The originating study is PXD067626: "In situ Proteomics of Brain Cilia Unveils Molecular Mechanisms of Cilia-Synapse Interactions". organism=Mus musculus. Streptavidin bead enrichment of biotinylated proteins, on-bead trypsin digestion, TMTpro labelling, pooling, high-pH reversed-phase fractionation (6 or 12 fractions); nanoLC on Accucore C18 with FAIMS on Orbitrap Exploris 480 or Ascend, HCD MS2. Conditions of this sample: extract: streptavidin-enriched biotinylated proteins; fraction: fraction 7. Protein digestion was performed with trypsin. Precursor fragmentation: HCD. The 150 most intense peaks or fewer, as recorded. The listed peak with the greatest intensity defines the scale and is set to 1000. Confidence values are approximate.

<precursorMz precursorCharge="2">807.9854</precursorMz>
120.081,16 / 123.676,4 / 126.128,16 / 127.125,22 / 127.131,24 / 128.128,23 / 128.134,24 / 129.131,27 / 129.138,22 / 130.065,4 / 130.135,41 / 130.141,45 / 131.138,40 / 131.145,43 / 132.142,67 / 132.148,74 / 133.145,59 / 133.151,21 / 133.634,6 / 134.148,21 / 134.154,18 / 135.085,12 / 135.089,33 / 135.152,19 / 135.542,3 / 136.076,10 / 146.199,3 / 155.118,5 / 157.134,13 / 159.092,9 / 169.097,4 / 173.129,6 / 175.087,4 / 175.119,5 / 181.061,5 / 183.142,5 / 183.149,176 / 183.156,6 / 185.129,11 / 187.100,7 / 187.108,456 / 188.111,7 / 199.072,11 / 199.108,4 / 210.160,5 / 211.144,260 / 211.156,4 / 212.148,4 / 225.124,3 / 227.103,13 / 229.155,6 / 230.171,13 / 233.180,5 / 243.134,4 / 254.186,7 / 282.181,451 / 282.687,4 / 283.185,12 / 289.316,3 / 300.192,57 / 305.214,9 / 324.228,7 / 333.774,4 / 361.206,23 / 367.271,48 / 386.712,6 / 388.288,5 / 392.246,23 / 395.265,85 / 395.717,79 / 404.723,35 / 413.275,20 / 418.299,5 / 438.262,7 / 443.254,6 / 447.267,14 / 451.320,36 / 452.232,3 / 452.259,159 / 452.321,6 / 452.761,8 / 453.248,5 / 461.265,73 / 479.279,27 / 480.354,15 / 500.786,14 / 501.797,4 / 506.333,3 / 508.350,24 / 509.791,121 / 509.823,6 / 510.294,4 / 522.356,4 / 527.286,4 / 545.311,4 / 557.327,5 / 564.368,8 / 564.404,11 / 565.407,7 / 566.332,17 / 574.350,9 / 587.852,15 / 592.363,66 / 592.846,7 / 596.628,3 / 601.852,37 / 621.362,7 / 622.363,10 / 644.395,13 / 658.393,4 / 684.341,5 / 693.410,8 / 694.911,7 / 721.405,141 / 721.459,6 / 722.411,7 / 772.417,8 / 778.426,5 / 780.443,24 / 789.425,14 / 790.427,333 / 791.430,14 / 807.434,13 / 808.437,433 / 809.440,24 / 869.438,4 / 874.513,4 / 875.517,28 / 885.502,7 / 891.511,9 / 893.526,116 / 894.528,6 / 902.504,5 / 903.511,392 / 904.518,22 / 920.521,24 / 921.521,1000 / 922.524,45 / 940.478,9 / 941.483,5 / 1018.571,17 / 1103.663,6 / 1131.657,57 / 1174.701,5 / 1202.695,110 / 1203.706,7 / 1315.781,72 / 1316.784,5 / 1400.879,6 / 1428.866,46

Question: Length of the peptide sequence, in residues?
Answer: The peptide has 13 residues.

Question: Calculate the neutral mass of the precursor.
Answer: 1613.956 Da = 2 × (m/z − 1.00728).

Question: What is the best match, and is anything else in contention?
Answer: (tmtpro)-SSLESIPLALLPA (almost certain, 99%)

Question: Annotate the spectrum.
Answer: 126.128: reporter | 127.125: reporter | 127.131: reporter | 128.128: reporter | 128.134: reporter | 129.131: reporter | 129.138: reporter | 130.135: reporter | 130.141: reporter | 131.138: reporter | 131.145: reporter | 132.142: reporter | 132.148: reporter | 133.145: reporter | 133.151: reporter | 134.148: reporter | 134.154: reporter | 135.152: reporter | 157.134: internal LA-CO | 169.097: y2-H2O | 183.149: internal IP-CO | 185.129: internal LA | 187.108: y2 | 188.111: y2 isotope | 211.144: internal IP | 212.148: internal IP isotope | 225.124: internal LE-H2O | 243.134: internal LE | 282.181: y3-H2O | 283.185: y3-H2O isotope | 300.192: y3 | 305.214: whole tag | 324.228: internal IPL | 392.246: b1 | 395.265: y4-H2O | 413.275: y4 | 443.254: internal LESI | 461.265: b2-H2O | 479.279: b2 | 508.350: internal PLALL | 564.368: a3 | 574.350: b3-H2O | 592.363: b3 | 693.410: a4 | 721.405: b4 | 722.411: b4 isotope | 790.427: b5-H2O | 791.430: b5-H2O isotope | 893.526: a6 | 894.528: a6 isotope | 903.511: b6-H2O | 904.518: b6-H2O isotope | 921.521: b6 | 922.524: b6 isotope | 1018.571: b7 | 1103.663: a8 | 1131.657: b8 | 1174.701: a9 | 1202.695: b9 | 1203.706: b9 isotope | 1315.781: b10 | 1316.784: b10 isotope | 1428.866: b11

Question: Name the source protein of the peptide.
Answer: Exocyst complex component 8 (Exoc8, Q6PGF7), residues 92 to 104.

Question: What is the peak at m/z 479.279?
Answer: The identity of the m/z 479.279 peak is b2: the first 2 residues (SS), charge 1+.

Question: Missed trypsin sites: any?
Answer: No missed cleavages.

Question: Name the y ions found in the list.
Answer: y2, y3 and y4.